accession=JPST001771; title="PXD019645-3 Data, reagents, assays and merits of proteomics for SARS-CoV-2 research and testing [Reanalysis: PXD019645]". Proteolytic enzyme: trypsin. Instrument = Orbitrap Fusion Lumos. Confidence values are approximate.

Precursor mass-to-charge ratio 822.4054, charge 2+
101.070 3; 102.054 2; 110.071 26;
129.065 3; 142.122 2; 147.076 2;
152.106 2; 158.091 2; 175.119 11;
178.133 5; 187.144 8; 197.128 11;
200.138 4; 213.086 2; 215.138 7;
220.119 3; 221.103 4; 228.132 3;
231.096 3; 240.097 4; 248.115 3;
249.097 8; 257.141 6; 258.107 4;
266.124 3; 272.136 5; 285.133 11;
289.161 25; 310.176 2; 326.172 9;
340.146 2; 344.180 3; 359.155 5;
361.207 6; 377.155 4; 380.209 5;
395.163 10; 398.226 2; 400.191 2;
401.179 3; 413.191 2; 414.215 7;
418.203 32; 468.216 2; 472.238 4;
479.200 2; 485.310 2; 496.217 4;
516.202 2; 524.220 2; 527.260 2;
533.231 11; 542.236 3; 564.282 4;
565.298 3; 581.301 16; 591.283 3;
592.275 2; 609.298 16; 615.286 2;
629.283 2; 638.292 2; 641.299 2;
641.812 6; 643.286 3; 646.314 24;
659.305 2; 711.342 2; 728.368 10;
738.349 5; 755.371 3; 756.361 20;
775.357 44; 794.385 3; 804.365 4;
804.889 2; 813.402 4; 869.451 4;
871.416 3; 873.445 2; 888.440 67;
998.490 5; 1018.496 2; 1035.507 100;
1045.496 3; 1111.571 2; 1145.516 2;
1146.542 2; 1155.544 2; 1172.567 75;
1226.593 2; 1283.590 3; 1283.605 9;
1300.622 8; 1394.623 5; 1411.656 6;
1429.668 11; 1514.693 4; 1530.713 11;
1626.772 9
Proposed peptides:
* LTEQHFIELDENR (tentative)
* ITEQHFIELDENR (tentative)
I/L variants: identical fragment masses.
Precursor neutral mass: 1642.796 Da
Matched peaks for the first candidate:
mz,ion
101.070,Q immonium
102.054,E immonium
110.071,H immonium
158.091,y1-NH3
175.119,y1
187.144,a2
197.128,b2-H2O
213.086,int. TE-H2O
215.138,b2
231.096,int. TE
240.097,int. EQ-H2O
257.141,int. HF-CO
258.107,int. EQ
266.124,int. QH
272.136,y2-NH3
285.133,int. HF
289.161,y2
326.172,b3-H2O
344.180,b3
359.155,int. TEQ
377.155,int. EQH-H2O
395.163,int. EQH
400.191,y3-H2O
401.179,y3-NH3
413.191,int. QHF
418.203,y3
472.238,b4
496.217,int. TEQH
516.202,y4-NH3
527.260,int. HFIE
533.231,y4
542.236,int. EQHF
581.301,a5
591.283,b5-H2O
592.275,b5-NH3
609.298,b5
629.283,y5-NH3
641.812,y10-H2O^2
646.314,y5
728.368,a6
738.349,b6-H2O
756.361,b6
775.357,y6
813.402,parent-H2O^2
869.451,b7
871.416,y7-NH3
888.440,y7
998.490,b8
1035.507,y8
1111.571,b9
1155.544,y9-NH3
1172.567,y9
1226.593,b10
1283.605,y10-NH3
1300.622,y10
1411.656,y11-H2O
1429.668,y11
1530.713,y12